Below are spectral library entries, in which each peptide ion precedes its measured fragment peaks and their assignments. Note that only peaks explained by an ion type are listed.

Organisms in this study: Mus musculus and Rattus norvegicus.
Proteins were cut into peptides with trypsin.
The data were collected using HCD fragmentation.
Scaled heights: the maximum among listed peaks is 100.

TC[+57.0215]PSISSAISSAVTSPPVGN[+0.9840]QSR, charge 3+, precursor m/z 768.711
101.071	5	Q immonium
129.102	32	int VG-CO
133.042	5	C(cam) immonium
157.096	6	int VG
169.132	8	int PV-CO
173.128	7	int SI-CO
175.118	12	y1
183.112	5	int SI-H2O
185.090	9	int PS
197.128	5	int PV
201.122	5	int SI
234.089	9	a2
254.148	5	int PVG
262.085	46	b2
263.084	4	b2 iso1
379.690	6	y7++
390.206	12	y3
428.219	56	y8++
562.253	8	y5
758.378	29	y7
759.370	9	y7 iso1
786.333	8	b8-H2O
804.357	17	b8
837.409	8	y8-H2O
855.430	100	y8
864.422	5	y18-H2O++
917.436	6	b9
942.441	25	y9
943.457	11	y9 iso1
1043.507	42	y10
1142.574	16	y11
1387.662	5	y14
Probability correct: 95%

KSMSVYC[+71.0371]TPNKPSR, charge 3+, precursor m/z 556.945
101.108	16	a1
136.076	80	Y immonium
175.119	44	y1
198.123	26	b2-H2O
199.108	16	b2-NH3
216.134	99	b2
349.700	35	y6++
359.204	45	y3
505.274	74	a5
533.274	15	b5
551.271	18	parent-NH3+++
568.778	26	y9++
661.833	23	y11++
696.340	16	b6
698.391	100	y6
727.355	21	y12++
770.864	33	y13++
799.442	29	y7
973.482	33	y8
1136.550	28	y9
Probability correct: 90%